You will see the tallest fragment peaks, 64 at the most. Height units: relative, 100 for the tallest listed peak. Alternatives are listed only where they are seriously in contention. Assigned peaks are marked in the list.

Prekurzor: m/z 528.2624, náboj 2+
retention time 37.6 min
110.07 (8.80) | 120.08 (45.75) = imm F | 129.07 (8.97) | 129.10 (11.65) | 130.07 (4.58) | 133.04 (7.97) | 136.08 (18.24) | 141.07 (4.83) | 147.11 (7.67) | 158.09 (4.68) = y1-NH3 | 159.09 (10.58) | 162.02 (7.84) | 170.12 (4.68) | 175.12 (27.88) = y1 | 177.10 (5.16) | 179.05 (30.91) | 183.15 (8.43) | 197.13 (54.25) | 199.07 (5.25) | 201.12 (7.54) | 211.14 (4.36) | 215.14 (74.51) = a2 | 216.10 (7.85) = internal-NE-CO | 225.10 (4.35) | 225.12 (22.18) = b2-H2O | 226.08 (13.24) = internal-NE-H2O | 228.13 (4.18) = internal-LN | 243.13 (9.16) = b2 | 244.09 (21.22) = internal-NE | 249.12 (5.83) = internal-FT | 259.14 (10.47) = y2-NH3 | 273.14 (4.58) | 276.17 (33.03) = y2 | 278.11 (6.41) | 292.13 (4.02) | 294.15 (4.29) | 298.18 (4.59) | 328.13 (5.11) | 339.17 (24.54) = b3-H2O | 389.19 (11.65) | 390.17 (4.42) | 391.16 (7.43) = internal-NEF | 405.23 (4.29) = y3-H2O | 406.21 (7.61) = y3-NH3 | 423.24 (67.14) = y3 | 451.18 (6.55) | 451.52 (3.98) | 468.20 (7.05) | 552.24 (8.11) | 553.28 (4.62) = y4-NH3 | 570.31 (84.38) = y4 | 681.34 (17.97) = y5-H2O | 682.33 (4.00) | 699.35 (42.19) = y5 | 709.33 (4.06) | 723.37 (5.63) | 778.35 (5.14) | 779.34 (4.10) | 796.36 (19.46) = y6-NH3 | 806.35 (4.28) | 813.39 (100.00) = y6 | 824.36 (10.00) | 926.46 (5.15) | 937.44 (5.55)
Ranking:
- ELNEFFTR	99%
Molecular formula: C48H70N12O15; Theoretical neutral mass: 1054.5084 Da; Error: +1.8 ppm; Intensity explained: 66%; Bond coverage: 6 of 7; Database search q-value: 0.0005; Protein: Small ribosomal subunit protein uS3 (RPS3, P05750); Residues: 20-27; Cleavage: one end was not made by the enzyme

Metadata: The sample material stems from Saccharomyces cerevisiae. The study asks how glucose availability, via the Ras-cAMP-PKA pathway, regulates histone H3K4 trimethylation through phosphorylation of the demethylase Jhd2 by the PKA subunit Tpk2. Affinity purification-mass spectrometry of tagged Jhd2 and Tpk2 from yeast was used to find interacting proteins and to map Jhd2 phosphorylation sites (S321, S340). Digested with trypsin. These are HCD spectra acquired on Q Exactive HF.